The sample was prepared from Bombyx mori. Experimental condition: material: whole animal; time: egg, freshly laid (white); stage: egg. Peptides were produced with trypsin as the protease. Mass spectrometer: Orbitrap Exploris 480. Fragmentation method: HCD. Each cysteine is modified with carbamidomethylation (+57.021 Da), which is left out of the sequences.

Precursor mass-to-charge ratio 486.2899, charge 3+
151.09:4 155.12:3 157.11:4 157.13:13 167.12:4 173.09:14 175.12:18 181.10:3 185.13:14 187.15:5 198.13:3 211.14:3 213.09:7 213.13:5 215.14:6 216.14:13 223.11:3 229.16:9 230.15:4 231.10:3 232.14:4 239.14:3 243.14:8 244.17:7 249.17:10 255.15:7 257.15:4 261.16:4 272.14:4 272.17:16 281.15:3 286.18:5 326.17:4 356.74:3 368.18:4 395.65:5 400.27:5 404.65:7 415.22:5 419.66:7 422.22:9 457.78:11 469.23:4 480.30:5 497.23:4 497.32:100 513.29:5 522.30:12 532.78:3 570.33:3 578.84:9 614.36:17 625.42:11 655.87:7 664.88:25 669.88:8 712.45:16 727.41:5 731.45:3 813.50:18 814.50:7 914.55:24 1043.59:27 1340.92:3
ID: KTAIETTSKPKPR 99%
Mods: none | Formula: C63H113N19O20 | Calculated mass: 1455.8409 Da | Mass error: +4.8 ppm | Explained intensity: 78% | Backbone bonds with an ion: 12 of 12 | Protein match: Short-chain dehydrogenase/reductase (BmSDR1, D4Q9I1) | Order not fixed by the main ion series: none
Fragment assignments: 175.12 y1+; 272.17 y2+; 400.27 y3+; 497.32 y4+; 249.17 y4++; 625.42 y5+; 712.45 y6+; 356.74 y6++; 813.50 y7+; 914.55 y8+; 457.78 y8++; 1043.59 y9+; 522.30 y9++; 578.84 y10++; 614.36 y11++; 664.88 y12++; 230.15 b2+; 157.11 y1-H2O+; 255.15 y2-NH3+; 480.30 y4-NH3+; 513.29 y9-H2O++; 570.33 y10-NH3++; 655.87 y12-H2O++; 213.13 b2-NH3+; 727.41 b7-H2O+; 157.13 int AI-CO; 173.09 int TA; 185.13 int AI; 198.13 int SK-H2O; 213.09 int ET-H2O; 215.14 int IE-CO; 216.14 int SK; 231.10 int ET; 243.14 int IE; 286.18 int TAI; 415.22 int TAIE